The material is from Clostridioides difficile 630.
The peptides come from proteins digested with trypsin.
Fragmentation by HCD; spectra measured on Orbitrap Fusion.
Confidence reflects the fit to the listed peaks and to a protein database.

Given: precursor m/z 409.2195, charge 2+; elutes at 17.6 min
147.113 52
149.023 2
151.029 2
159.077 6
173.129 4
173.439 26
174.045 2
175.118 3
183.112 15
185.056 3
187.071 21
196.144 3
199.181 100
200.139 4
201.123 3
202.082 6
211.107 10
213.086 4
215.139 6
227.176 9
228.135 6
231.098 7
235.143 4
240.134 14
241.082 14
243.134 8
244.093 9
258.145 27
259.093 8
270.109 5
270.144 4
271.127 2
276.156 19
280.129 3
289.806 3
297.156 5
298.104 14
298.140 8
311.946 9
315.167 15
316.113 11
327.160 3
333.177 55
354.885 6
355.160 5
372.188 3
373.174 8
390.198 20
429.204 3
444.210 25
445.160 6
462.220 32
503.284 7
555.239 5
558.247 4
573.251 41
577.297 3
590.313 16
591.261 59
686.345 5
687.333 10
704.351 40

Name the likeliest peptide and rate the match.
LIEEGEK
Reliability: 99%

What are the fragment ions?
y1 (147.113), int EG-CO (159.077), int EG (187.071), a2 (199.181), int IE-CO (215.139), b2 (227.176), int EE-CO (231.098), int EE-H2O (241.082), int IE (243.134), y2-H2O (258.145), int EE (259.093), y2 (276.156), int EEG-H2O (298.104), y3-H2O (315.167), int EEG (316.113), y3 (333.177), y4-H2O (444.210), int EEGE (445.160), y4 (462.220), y5-H2O (573.251), y5 (591.261), y6 (704.351)

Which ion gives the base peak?
m/z 199.181, ion a2, the first 2 residues (LI), charge 1+, minus CO.

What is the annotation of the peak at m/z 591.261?
At m/z 591.261 the ion is y5, which denotes the last 5 residues (EEGEK), charge 1+.